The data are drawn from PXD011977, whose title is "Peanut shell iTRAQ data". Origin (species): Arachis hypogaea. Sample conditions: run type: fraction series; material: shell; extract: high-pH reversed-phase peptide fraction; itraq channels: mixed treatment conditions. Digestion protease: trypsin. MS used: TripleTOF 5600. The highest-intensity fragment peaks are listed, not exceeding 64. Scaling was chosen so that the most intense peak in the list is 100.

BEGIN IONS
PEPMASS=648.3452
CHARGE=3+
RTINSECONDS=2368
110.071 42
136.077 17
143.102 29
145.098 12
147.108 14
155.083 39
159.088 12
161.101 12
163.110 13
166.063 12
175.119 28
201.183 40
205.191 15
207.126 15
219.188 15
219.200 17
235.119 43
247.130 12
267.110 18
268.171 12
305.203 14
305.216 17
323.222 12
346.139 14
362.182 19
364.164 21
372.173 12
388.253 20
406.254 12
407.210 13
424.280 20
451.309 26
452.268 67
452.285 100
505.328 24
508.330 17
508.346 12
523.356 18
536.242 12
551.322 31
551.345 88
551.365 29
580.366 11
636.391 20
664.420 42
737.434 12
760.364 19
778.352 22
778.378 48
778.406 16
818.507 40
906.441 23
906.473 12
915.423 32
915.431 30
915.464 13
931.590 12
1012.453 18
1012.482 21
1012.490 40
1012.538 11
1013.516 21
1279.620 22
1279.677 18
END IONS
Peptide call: (+304.21)-FVLPGLPHELEMTR
How sure: 99%
Modifications: an iTRAQ 8-plex tag on the N-terminus
Formula: C82[13C]7H143N22[15N]O23S
Error: -26.5 ppm
Share of listed intensity explained: 41%
Cleavages seen: 10 of 13
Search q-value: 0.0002
Source protein: Glycosyltransferase (Ahy_Scaffold1g106939, A0A444WTH6)
Species: Arachis hypogaea
Observed mass: 1942.014 Da
Order not shown by the fragments: P4-G5, E9-L10, M12-T13
Identified fragments: 110.071 = imm(H) | 175.119 = y1+ | 305.216 = tag ion | 364.164 = internal-PHE | 372.173 = internal-ELE | 407.210 = y3+ | 424.280 = a1+ | 452.285 = b1+ | 523.356 = a2+ | 536.242 = y4+ | 551.345 = b2+ | 664.420 = b3+ | 760.364 = y6-H2O+ | 778.378 = y6+ | 818.507 = b5+ | 915.431 = y7+ | 931.590 = b6+ | 1012.490 = y8+ | 1279.620 = y11+